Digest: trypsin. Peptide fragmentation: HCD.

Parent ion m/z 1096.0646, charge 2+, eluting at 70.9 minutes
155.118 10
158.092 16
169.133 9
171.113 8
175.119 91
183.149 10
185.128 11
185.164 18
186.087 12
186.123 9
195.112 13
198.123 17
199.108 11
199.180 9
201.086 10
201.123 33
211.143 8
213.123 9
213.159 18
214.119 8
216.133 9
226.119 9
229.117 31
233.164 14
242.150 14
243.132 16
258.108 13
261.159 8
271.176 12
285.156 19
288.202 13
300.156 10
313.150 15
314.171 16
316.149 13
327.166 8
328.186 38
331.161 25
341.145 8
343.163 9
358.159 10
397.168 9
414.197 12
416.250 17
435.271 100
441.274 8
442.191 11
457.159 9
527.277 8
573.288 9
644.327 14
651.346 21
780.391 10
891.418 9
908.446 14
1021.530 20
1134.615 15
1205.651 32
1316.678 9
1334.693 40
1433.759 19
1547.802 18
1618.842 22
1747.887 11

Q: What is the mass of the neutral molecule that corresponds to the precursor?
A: Applying (m/z − 1.00728) × 2 yields 2190.115 Da.

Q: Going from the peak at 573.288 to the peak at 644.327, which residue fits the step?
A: gap=71.039; residue=alanine (A); residue mass=71.037

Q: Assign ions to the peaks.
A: 158.09 (y1-NH3); 175.12 (y1); 185.13 (int. AL); 186.09 (int. AN); 186.12 (int. NV-CO); 198.12 (b2-H2O); 199.11 (b2-NH3); 201.09 (int. EA); 201.12 (int. DL-CO); 214.12 (int. NV); 216.13 (b2); 229.12 (int. DL); 233.16 (int. FL-CO); 242.15 (int. IQ); 243.13 (int. LE); 258.11 (int. QE); 261.16 (int. FL); 271.18 (y2-NH3); 285.16 (int. ANV); 288.20 (y2); 300.16 (int. VEA); 313.15 (b3-H2O); 314.17 (int. LEA); 316.15 (int. SDL); 331.16 (b3); 343.16 (int. NVE); 358.16 (int. DLE); 414.20 (int. EANV); 435.27 (y3); 573.29 (b5); 644.33 (b6); 651.35 (y5); 780.39 (y6); 891.42 (y7-NH3); 908.45 (y7); 1021.53 (y8); 1134.62 (y9); 1205.65 (y10); 1316.68 (y11-H2O); 1334.69 (y11); 1433.76 (y12); 1547.80 (y13); 1618.84 (y14); 1747.89 (y15)

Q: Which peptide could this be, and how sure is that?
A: KSDLEANVEALIQETDFLR - 99%

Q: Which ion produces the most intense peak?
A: The peak at m/z 435.271 is assigned to y3, which represents the last 3 residues (FLR), charge 1+.